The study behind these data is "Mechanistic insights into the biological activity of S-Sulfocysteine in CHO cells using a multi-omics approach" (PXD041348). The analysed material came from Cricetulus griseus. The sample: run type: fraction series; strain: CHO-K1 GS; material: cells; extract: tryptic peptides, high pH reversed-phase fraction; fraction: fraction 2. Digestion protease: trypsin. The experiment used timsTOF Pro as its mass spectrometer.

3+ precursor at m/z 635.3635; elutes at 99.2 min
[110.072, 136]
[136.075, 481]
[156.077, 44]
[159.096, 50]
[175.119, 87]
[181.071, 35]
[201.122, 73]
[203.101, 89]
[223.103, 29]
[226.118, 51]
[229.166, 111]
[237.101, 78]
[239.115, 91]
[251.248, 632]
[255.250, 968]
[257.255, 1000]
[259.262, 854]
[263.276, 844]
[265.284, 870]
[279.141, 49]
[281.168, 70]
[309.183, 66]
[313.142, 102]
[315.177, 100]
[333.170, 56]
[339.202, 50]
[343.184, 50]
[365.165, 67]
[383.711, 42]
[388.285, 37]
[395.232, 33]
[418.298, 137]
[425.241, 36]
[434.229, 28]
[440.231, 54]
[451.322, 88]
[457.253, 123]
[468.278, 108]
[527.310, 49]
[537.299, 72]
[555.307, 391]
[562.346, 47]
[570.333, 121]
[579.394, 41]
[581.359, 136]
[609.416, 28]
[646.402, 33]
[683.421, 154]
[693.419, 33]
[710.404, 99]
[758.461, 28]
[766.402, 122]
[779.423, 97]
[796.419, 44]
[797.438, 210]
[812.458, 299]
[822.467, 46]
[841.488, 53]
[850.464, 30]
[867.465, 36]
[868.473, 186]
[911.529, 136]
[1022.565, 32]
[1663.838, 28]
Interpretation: [+304.2071]-LYESALTENQK[+304.2071], probability 90%
Elemental formula: C72[13C]14H140N16[15N]4O27 | Monoisotopic mass: 1903.0548 Da | Cleavages seen: 8 of 10 | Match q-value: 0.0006 | Order taken from the database: L6-T7, N9-Q10
Labelled peaks: 136.08 [imm(Y)] | 418.30 [b1] | 451.32 [y1] | 562.35 [y2-NH3] | 581.36 [b2] | 693.42 [y3] | 710.40 [b3] | 779.42 [b4-H2O] | 797.44 [b4] | 822.47 [y4] | 850.46 [b5-H2O] | 868.47 [b5]
Apparently also in the isolation window: [+304.2071]-YSPNTQVEILPQGR [z=3] - 175.12 [y1] | 457.25 [y4] | 555.31 [b2] | 570.33 [y5] | 683.42 [y6] | 766.40 [b4] | 812.46 [y7] | 911.53 [y8]